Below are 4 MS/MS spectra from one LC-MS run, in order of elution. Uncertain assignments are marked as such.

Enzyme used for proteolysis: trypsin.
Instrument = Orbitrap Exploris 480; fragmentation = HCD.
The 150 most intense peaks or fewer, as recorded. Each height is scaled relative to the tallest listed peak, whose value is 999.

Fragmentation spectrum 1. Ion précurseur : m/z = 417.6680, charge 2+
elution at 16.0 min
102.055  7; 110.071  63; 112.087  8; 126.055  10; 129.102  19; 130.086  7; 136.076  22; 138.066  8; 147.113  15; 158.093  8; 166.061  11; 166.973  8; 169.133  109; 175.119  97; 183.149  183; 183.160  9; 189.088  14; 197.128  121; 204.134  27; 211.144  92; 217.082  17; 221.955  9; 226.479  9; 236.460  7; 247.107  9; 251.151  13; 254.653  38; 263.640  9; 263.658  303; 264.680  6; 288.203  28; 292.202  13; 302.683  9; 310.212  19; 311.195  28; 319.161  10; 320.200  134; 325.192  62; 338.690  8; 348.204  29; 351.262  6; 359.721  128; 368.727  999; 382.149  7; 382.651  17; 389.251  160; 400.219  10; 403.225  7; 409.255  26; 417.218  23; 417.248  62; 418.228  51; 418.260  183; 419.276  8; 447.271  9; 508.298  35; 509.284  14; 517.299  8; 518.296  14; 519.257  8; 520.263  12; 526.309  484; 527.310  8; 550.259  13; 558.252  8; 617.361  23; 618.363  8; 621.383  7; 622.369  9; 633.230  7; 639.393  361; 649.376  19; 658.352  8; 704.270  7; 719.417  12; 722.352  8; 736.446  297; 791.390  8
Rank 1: no confident match

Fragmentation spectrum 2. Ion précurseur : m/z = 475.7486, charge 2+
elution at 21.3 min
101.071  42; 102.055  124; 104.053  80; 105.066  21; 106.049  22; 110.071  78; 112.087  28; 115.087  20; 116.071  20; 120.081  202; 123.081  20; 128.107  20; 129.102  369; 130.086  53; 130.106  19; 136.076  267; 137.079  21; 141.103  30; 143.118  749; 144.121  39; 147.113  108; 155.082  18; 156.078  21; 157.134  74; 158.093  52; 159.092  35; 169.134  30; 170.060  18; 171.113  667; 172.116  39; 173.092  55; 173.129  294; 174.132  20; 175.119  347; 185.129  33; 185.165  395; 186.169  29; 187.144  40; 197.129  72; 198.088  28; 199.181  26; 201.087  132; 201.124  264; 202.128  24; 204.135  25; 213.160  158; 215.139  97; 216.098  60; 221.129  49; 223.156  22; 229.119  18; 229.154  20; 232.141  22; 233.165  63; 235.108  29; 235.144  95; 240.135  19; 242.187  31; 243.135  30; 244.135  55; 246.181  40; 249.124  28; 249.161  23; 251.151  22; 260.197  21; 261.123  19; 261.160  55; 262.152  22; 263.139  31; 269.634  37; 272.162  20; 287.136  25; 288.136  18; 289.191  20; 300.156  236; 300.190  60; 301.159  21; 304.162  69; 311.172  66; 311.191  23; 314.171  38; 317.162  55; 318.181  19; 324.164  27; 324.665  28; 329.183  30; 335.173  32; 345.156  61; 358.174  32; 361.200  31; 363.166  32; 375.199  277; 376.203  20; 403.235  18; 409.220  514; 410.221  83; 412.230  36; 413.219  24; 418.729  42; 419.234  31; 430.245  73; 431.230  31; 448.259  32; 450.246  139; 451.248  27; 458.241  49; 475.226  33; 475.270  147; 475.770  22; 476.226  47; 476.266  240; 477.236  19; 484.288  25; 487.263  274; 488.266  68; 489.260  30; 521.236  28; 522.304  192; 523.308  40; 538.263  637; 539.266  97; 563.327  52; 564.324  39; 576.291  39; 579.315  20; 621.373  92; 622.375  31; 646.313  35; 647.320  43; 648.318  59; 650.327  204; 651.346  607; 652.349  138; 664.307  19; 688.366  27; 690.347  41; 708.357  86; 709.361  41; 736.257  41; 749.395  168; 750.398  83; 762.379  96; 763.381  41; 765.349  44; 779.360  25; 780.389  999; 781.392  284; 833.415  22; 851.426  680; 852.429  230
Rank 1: VAELYAER [99%]
Calculated mass: 949.4869 Da
Backbone bonds with an ion: 7 of 7
Annotation: 175.119 y1 | 304.162 y2 | 375.199 y3 | 538.263 y4 | 269.634 y4^2 | 651.346 y5 | 780.389 y6 | 851.426 y7 | 171.113 b2 | 300.156 b3 | 158.093 y1-NH3 | 287.136 y2-NH3 | 358.174 y3-NH3 | 521.236 y4-NH3 | 261.123 y4-NH3^2 | 762.379 y6-H2O | 833.415 y7-H2O | 143.118 a2 | 272.162 a3 | 173.092 int(AE-CO) | 201.087 int(AE) | 215.139 int(EL-CO) | 235.108 int(YA) | 243.135 int(EL) | 314.171 int(AEL) | 477.236 int(AELY) | 102.055 imm(E) | 112.087 imm(R-NH3) | 136.076 imm(Y) | 137.079 imm(Y) isotope | 144.121 a2 isotope | 172.116 b2 isotope | 301.159 b3 isotope | 376.203 y3 isotope | 539.266 y4 isotope | 652.349 y5 isotope | 763.381 y6-H2O isotope | 781.392 y6 isotope | 852.429 y7 isotope

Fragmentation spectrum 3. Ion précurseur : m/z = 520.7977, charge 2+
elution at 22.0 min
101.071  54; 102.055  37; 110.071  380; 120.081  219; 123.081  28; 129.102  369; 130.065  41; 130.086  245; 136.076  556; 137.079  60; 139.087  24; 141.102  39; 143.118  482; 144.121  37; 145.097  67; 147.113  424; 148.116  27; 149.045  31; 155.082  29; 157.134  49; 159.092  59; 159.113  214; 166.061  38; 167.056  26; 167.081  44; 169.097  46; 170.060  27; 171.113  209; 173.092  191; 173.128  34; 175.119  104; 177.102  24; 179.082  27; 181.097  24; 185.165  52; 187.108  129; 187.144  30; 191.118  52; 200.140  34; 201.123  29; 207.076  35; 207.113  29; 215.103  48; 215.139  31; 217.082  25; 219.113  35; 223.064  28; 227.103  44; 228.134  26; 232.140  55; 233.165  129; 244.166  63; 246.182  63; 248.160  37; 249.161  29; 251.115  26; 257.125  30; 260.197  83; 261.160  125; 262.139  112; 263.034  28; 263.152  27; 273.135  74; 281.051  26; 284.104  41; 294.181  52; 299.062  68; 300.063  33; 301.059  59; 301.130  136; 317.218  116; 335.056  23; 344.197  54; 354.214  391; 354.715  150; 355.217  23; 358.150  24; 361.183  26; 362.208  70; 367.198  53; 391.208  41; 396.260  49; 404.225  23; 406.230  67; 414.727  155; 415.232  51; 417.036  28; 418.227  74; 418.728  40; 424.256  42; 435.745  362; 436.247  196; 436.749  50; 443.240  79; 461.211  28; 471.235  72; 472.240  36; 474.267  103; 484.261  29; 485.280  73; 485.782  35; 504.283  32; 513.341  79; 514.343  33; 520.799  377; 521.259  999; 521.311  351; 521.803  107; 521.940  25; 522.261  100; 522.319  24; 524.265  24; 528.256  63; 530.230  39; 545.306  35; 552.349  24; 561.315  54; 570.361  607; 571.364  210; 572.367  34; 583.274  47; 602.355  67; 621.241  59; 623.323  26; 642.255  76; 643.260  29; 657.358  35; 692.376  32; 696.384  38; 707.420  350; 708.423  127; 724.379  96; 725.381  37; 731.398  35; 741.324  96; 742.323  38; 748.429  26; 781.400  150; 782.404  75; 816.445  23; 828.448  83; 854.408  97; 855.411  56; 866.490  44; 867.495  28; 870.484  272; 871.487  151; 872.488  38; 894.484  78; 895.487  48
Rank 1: unknown

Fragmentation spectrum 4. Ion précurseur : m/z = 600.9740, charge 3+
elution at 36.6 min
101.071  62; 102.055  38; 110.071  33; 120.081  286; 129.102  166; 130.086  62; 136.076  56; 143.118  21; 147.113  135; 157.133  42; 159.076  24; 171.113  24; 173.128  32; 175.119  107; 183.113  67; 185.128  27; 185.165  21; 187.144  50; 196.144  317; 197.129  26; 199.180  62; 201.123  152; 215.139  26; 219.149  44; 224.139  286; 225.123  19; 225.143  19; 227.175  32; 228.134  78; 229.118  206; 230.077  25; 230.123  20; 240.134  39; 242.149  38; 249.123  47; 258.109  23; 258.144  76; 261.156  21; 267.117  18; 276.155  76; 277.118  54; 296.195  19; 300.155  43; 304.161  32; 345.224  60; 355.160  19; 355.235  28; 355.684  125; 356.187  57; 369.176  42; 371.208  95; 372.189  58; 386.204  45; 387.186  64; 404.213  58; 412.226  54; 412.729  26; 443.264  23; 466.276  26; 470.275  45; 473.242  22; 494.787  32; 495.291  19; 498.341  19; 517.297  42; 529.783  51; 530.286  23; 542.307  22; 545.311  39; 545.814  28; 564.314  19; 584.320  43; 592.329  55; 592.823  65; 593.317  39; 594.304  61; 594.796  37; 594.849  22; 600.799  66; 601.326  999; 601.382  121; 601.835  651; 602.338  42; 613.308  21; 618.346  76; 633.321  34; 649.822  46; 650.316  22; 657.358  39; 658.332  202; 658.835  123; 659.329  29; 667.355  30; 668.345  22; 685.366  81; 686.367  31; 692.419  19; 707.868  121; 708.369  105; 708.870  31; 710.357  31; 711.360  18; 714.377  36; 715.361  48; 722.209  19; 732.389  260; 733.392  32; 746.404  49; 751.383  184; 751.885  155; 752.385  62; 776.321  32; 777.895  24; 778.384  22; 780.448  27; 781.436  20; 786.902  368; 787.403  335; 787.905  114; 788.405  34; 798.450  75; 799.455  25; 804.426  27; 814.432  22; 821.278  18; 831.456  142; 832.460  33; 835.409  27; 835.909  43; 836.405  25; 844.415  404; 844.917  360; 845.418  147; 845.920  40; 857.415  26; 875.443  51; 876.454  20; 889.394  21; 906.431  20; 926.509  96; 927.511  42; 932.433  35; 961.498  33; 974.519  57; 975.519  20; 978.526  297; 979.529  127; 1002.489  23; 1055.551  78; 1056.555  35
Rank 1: IDASVQELAEERDAVR [99%]
Calculated mass: 1799.9014 Da
Backbone bonds with an ion: 10 of 15
Species: Streptomyces albidoflavus
Annotation: 175.119 y1 | 345.224 y3 | 473.242 y8^2 | 529.783 y9^2 | 594.304 y10^2 | 658.332 y11^2 | 707.868 y12^2 | 751.383 y13^2 | 786.902 y14^2 | 844.415 y15^2 | 229.118 b2 | 300.155 b3 | 387.186 b4 | 857.415 y7-NH3 | 649.822 y11-NH3^2 | 777.895 y14-H2O^2 | 778.384 y14-NH3^2 | 835.409 y15-H2O^2 | 835.909 y15-NH3^2 | 369.176 b4-H2O | 201.123 a2 | 240.134 int(ASV-H2O) | 258.144 int(ASV) | 386.204 int(ASVQ) | 101.071 imm(Q) | 102.055 imm(E) | 230.123 b2 isotope | 530.286 y9^2 isotope | 658.835 y11^2 isotope | 708.369 y12^2 isotope | 708.870 y12^2 2nd isotope | 751.885 y13^2 isotope | 752.385 y13^2 2nd isotope | 787.403 y14^2 isotope | 787.905 y14^2 2nd isotope | 788.405 y14^2 3rd isotope | 836.405 y15-NH3^2 isotope | 844.917 y15^2 isotope | 845.418 y15^2 2nd isotope | 845.920 y15^2 3rd isotope